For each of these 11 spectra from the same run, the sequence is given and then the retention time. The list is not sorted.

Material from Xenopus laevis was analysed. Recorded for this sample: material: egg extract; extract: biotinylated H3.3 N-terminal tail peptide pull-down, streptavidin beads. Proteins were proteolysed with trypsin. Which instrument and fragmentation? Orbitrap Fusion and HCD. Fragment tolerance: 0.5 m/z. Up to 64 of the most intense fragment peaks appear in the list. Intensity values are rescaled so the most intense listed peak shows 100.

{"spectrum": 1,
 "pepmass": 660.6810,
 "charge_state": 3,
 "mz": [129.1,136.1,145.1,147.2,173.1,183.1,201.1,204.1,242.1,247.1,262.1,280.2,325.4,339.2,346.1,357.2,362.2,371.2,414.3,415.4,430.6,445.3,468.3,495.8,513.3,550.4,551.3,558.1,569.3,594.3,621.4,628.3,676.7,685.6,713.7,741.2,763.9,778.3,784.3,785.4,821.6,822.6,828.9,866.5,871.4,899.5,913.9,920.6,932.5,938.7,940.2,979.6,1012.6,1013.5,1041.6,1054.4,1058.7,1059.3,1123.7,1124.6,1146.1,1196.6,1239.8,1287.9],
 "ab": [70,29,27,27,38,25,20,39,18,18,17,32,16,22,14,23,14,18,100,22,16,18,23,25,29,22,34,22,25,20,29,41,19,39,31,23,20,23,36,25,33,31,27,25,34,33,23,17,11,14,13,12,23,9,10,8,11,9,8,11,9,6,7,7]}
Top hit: TAPDPSATVQLDGVDVPLGK
Confidence: 0.99
Marked peaks: 147.2 (y(1)) | 204.1 (y(2)) | 414.3 (y(4)) | 513.3 (y(5)) | 628.3 (y(6)) | 784.3 (y(8)) | 899.5 (y(9)) | 1012.6 (y(10)) | 1239.8 (y(12)) | 940.2 (y(19)(2+)) | 173.1 (b(2)) | 569.3 (b(6)) | 1196.6 (b(12)) | 676.7 (b(14)(2+)) | 129.1 (y(1)-18) | 1123.7 (y(11)-17) | 145.1 (a(2)) | 242.1 (a(3)) | 357.2 (a(4)) | 415.4 (y(4) 13C) | 1013.5 (y(10) 13C)
Recorded at 75.5 min

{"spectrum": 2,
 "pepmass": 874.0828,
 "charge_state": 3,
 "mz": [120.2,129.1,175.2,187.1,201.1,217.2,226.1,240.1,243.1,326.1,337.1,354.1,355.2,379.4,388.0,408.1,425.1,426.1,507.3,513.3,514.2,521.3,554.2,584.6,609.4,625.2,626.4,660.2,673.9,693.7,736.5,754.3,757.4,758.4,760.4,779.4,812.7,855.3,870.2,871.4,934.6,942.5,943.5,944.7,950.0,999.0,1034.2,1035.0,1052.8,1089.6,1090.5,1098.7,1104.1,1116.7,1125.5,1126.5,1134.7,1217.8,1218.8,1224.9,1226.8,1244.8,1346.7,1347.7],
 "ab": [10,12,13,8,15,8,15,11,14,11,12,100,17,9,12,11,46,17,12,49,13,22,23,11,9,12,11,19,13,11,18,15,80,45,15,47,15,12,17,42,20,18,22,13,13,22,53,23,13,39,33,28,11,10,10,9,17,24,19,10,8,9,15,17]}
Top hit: (pyro)-QNQAEAEEEYVEKFANPFPAAVR
Confidence: 0.99
Marked peaks: 175.2 (y(1)) | 513.3 (y(5)) | 757.4 (y(7)) | 379.4 (y(7)(2+)) | 871.4 (y(8)) | 942.5 (y(9)) | 1089.6 (y(10)) | 609.4 (y(11)(2+)) | 1346.7 (y(12)) | 673.9 (y(12)(2+)) | 1034.2 (y(18)(2+)) | 1098.7 (y(19)(2+)) | 226.1 (b(2)) | 354.1 (b(3)) | 425.1 (b(4)) | 554.2 (b(5)) | 625.2 (b(6)) | 754.3 (b(7)) | 337.1 (b(3)-17) | 408.1 (b(4)-17) | 326.1 (a(3)) | 855.3 (a(8)) | 120.2 (Imm-F) | 355.2 (b(3) 13C) | 426.1 (b(4) 13C) | 514.2 (y(5) 13C) | 758.4 (y(7) 13C) | 1090.5 (y(10) 13C)
Recorded at 93.0 min

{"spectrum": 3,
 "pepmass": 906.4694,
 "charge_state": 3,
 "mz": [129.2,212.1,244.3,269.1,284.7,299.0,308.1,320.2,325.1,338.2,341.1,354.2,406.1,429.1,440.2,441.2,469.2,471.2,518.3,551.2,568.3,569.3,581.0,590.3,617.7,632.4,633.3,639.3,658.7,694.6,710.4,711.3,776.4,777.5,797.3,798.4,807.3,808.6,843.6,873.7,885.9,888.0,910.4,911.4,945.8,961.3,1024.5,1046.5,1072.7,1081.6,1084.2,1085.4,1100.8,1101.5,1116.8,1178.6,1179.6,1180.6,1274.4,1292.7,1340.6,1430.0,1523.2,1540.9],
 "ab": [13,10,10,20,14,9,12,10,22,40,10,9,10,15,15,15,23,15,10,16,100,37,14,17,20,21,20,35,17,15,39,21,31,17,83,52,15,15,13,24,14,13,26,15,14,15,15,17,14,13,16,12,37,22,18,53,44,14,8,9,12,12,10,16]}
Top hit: LSHMPPLPLNPNNNPGNLSAAPPAQR
Confidence: 0.99
Marked peaks: 471.2 (y(4)) | 568.3 (y(5)) | 284.7 (y(5)(2+)) | 639.3 (y(6)) | 710.4 (y(7)) | 797.3 (y(8)) | 910.4 (y(9)) | 1024.5 (y(10)) | 1081.6 (y(11)) | 1178.6 (y(12)) | 1292.7 (y(13)) | 338.2 (b(3)) | 469.2 (b(4)) | 776.4 (b(7)) | 1100.8 (b(10)) | 961.3 (b(18)(2+)) | 320.2 (b(3)-18 or y(6)(2+)) | 569.3 (y(5) 13C) | 711.3 (y(7) 13C) | 777.5 (b(7) 13C) | 798.4 (y(8) 13C) | 911.4 (y(9) 13C) | 1179.6 (y(12) 13C)
Recorded at 59.4 min

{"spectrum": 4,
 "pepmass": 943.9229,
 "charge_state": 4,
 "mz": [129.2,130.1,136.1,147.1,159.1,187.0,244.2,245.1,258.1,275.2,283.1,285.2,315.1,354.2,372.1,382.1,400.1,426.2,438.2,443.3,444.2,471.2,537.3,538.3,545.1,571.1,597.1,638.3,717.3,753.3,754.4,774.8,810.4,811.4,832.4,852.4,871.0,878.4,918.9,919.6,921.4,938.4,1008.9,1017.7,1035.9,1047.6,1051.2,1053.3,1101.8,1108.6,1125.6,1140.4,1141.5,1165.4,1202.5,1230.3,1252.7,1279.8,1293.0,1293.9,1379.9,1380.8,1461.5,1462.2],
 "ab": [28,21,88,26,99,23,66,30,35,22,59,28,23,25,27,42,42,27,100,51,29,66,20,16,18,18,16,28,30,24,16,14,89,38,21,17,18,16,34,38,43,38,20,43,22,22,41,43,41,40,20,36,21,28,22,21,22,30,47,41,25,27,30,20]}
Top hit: GVWGAPGQVYGDQELDARDPNYDESDQGDTVYQK
Confidence: 0.99
Marked peaks: 147.1 (y(1)) | 275.2 (y(2)) | 438.2 (y(3)) | 537.3 (y(4)) | 638.3 (y(5)) | 810.4 (y(7)) | 938.4 (y(8)) | 1053.3 (y(9)) | 1140.4 (y(10)) | 1051.2 (y(18)(2+)) | 1108.6 (y(19)(2+)) | 1165.4 (y(20)(2+)) | 1379.9 (y(24)(2+)) | 1461.5 (y(25)(2+)) | 1101.8 (y(29)(3+)) | 400.1 (b(4)) | 471.2 (b(5)) | 852.4 (b(9)) | 1252.7 (b(23)(2+)) | 258.1 (y(2)-17) | 921.4 (y(8)-17) | 382.1 (b(4)-18) | 1047.6 (b(20)-18(2+)) | 315.1 (a(3)) | 372.1 (a(4)) | 753.3 (y(6) or b(8)) | 136.1 (Imm-Y) | 159.1 (Imm-W) | 811.4 (y(7) 13C) | 1141.5 (y(10) 13C)
Recorded at 64.1 min

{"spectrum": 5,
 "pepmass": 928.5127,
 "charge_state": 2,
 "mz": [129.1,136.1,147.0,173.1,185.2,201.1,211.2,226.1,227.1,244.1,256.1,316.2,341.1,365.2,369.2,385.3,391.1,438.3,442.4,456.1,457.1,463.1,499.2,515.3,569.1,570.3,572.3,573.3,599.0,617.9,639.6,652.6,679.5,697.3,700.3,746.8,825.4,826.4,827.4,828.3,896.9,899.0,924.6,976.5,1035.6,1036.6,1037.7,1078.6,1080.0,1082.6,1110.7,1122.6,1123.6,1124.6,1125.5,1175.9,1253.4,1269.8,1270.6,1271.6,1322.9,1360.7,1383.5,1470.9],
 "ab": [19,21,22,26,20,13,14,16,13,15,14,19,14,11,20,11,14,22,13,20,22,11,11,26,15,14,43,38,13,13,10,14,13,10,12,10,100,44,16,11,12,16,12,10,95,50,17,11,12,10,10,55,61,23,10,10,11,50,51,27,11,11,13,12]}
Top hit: SLDASLFSPLPGVGPTAVK
Confidence: 0.99
Marked peaks: 147.0 (y(1)) | 515.3 (y(5)) | 572.3 (y(6)) | 825.4 (y(9)) | 1035.6 (y(11)) | 1122.6 (y(12)) | 1269.8 (y(13)) | 201.1 (b(2)) | 316.2 (b(3)) | 129.1 (y(1)-18) | 369.2 (b(4)-18) | 173.1 (a(2)) | 826.4 (y(9) 13C) | 1036.6 (y(11) 13C)
Recorded at 92.1 min

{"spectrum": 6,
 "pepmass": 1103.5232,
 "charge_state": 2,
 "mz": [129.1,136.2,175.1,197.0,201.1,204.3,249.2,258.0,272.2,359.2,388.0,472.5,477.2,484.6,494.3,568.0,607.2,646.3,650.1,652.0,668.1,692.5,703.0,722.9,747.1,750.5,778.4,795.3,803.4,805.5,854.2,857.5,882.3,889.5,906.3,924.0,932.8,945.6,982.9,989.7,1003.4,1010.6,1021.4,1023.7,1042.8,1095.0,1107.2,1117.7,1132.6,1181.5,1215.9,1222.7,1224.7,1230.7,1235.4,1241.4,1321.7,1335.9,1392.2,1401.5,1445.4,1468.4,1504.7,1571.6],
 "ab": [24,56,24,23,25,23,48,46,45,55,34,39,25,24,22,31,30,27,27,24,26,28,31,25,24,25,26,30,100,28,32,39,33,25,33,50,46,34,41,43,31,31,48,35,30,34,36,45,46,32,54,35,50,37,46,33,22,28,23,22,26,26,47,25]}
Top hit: MNLSEQSWNQGQPAYISPR
Confidence: 0.99
Marked peaks: 175.1 (y(1)) | 272.2 (y(2)) | 472.5 (y(4)) | 803.4 (y(7)) | 1230.7 (y(11)) | 1571.6 (b(14)) | 359.2 (y(3) or b(3)) | 136.2 (Imm-Y)
Recorded at 59.5 min

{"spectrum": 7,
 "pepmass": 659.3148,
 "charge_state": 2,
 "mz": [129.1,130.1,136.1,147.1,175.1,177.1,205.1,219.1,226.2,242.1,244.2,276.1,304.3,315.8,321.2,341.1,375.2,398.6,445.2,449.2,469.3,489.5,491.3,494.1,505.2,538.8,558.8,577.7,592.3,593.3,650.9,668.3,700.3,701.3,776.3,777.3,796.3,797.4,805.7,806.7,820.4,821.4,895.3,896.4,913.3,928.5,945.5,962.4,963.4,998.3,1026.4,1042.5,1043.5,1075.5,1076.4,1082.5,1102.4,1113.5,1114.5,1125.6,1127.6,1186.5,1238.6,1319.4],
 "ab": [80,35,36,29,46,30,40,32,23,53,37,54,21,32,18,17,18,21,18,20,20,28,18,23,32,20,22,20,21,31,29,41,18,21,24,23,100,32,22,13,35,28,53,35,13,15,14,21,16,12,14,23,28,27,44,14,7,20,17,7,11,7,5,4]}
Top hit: GFAFVQYSNER
Confidence: 0.99
Marked peaks: 175.1 (y(1)) | 505.2 (y(4)) | 668.3 (y(5)) | 796.3 (y(6)) | 398.6 (y(6)(2+)) | 895.3 (y(7)) | 1042.5 (y(8)) | 1113.5 (y(9)) | 205.1 (b(2)) | 276.1 (b(3)) | 1125.6 (b(10)-18) | 177.1 (a(2)) | 136.1 (Imm-Y) | 797.4 (y(6) 13C) | 896.4 (y(7) 13C) | 1114.5 (y(9) 13C)
Recorded at 47.8 min

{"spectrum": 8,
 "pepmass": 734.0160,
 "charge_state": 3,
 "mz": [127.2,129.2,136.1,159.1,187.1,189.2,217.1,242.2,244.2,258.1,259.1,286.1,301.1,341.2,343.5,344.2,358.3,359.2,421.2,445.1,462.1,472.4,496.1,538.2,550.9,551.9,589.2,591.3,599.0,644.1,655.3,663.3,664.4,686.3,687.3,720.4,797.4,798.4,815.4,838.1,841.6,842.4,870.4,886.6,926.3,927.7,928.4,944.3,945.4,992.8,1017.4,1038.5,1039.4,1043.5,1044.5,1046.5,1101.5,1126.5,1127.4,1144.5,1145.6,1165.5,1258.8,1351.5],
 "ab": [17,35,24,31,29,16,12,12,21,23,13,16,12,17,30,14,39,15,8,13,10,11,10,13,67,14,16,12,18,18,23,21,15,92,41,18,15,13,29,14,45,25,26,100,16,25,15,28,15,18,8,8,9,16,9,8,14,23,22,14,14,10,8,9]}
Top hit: VWNDEHYVTLQEPGSSPNK
Confidence: 0.98
Marked peaks: 358.3 (y(3)) | 445.1 (y(4)) | 589.2 (y(6)) | 686.3 (y(7)) | 343.5 (y(7)(2+)) | 815.4 (y(8)) | 472.4 (y(9)(2+)) | 286.1 (b(2)) | 644.1 (b(5)) | 944.3 (b(7)) | 1043.5 (b(8)) | 1144.5 (b(9)) | 129.2 (y(1)-18) | 244.2 (y(2)-17) | 341.2 (y(3)-17) | 1126.5 (b(9)-18) | 258.1 (a(2) or b(4)(2+)) | 797.4 (y(8)-18 or b(13)-18(2+)) | 926.3 (b(7)-18 or y(9)-17) | 136.1 (Imm-Y) | 159.1 (Imm-W) | 687.3 (y(7) 13C) | 945.4 (b(7) 13C) | 1044.5 (b(8) 13C)
Recorded at 41.8 min

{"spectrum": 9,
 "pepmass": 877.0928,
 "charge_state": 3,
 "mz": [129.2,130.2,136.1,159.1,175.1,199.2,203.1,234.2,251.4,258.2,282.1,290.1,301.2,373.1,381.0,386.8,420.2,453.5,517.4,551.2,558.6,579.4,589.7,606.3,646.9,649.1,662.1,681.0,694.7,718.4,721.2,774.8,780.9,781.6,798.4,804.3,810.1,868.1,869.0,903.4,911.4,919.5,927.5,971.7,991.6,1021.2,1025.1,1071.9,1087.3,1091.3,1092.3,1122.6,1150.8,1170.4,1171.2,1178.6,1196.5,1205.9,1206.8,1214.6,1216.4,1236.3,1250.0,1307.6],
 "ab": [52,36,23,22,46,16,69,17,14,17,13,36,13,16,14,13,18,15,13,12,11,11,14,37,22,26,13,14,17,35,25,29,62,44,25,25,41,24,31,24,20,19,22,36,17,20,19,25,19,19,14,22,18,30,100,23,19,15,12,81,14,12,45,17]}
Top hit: MASPTTVHLQEKEEEVVDWWSK
Confidence: 0.99
Marked peaks: 234.2 (y(2)) | 420.2 (y(3)) | 606.3 (y(4)) | 721.2 (y(5)) | 919.5 (y(7)) | 903.4 (y(14)(2+)) | 971.7 (y(15)(2+)) | 1021.2 (y(16)(2+)) | 1071.9 (y(17)(2+)) | 780.9 (y(19)(3+)) | 810.1 (y(20)(3+)) | 1250.0 (y(21)(2+)) | 203.1 (b(2)) | 290.1 (b(3)) | 129.2 (y(1)-18) | 175.1 (a(2)) | 159.1 (Imm-W)
Recorded at 63.0 min

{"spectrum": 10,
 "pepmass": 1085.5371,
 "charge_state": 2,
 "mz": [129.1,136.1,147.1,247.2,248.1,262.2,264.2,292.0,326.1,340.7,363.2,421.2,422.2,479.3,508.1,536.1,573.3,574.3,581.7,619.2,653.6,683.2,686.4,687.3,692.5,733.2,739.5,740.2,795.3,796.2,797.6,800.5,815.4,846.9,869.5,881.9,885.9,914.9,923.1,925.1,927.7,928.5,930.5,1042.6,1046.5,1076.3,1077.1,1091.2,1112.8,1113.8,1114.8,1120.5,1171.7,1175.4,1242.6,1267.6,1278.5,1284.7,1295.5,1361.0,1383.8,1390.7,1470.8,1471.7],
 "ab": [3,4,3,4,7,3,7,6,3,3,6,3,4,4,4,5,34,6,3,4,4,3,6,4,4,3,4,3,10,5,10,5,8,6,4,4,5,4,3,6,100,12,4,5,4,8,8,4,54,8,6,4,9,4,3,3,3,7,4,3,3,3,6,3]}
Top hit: QYFGGFGEIENIELPIDTK
Confidence: 0.99
Marked peaks: 147.1 (y(1)) | 248.1 (y(2)) | 363.2 (y(3)) | 573.3 (y(5)) | 686.4 (y(6)) | 815.4 (y(7)) | 928.5 (y(8)) | 1042.6 (y(9)) | 1171.7 (y(10)) | 1284.7 (y(11)) | 1470.8 (y(13)) | 292.0 (b(2)) | 1242.6 (b(11)) | 129.1 (y(1)-18) | 1267.6 (y(11)-17) | 421.2 (b(3)-18) | 422.2 (b(3)-17) | 479.3 (b(4)-17) | 683.2 (b(6)-17) | 740.2 (b(7)-17) | 869.5 (b(8)-17) | 264.2 (a(2)) | 136.1 (Imm-Y) | 574.3 (y(5) 13C) | 1471.7 (y(13) 13C)
Recorded at 102.5 min

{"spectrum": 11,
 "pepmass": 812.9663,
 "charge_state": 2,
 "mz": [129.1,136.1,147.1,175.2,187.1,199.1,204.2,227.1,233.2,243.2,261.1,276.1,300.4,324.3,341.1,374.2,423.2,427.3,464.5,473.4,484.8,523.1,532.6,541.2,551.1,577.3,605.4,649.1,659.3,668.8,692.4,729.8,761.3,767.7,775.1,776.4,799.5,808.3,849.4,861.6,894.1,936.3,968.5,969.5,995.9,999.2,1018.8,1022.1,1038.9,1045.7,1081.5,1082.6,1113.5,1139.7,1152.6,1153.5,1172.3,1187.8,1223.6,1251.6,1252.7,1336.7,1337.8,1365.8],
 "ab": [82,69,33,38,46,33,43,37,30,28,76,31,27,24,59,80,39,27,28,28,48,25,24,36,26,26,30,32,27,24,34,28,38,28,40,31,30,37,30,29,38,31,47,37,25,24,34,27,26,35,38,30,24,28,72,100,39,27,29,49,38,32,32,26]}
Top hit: MRYVAAYLLAVLGGK
Confidence: 0.99
Marked peaks: 147.1 (y(1)) | 204.2 (y(2)) | 261.1 (y(3)) | 374.2 (y(4)) | 473.4 (y(5)) | 1337.8 (y(13)) | 692.4 (b(6)) | 968.5 (b(8)) | 484.8 (b(8)(2+)) | 1081.5 (b(9)) | 541.2 (b(9)(2+)) | 1152.6 (b(10)) | 1251.6 (b(11)) | 129.1 (y(1)-18) | 243.2 (y(3)-18) | 423.2 (a(3)) | 136.1 (Imm-Y) | 969.5 (b(8) 13C) | 1082.6 (b(9) 13C) | 1252.7 (b(11) 13C)
Recorded at 88.2 min